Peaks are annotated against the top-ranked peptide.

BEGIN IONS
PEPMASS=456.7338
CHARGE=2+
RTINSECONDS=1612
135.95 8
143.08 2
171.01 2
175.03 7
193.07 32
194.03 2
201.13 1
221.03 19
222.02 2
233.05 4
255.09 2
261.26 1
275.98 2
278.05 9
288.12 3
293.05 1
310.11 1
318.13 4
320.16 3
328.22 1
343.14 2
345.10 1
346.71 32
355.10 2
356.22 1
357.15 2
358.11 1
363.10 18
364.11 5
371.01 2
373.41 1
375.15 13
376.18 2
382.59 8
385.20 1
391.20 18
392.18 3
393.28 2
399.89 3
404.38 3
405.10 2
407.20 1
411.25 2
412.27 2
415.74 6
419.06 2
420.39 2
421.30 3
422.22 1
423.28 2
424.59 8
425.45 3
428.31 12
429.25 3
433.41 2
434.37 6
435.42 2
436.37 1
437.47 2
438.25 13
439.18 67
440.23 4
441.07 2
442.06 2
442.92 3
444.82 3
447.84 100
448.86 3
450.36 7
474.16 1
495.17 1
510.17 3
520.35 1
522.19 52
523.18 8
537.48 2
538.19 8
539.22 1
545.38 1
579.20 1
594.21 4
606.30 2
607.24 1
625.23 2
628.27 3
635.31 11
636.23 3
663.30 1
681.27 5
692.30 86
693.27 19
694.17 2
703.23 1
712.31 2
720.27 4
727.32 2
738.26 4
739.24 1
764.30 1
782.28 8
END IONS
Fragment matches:
135.95 imm. Y
175.03 y1
193.07 a2
221.03 b2
278.05 b3
288.12 y2
346.71 y6++
363.10 a4
375.15 y3
376.18 y3 iso1
391.20 b4
392.18 b4 iso1
428.31 y7++
447.84 p-H2O++
510.17 a5
522.19 y4
523.18 y4 iso1
538.19 b5
539.22 b5 iso1
635.31 y5
636.23 y5 iso1
692.30 y6
693.27 y6 iso1
720.27 b7-H2O
738.26 b7
739.24 b7 iso1
Assignment: GYGIM(ox)SIR, probability 99%
Modifications: oxidation on M5; Chemical formula: C39H65N11O12S; Calculated mass: 911.4535 Da; Matched intensity: 65%; Observed mass: 911.453 Da

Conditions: Conditions of this sample: run type: standard; material: synthetic tryptic peptide pool. Which instrument and fragmentation? Orbitrap Fusion ETD and CID. Fragment masses are of low resolution, good to about 0.5 m/z. These are synthetic peptides, not a digest.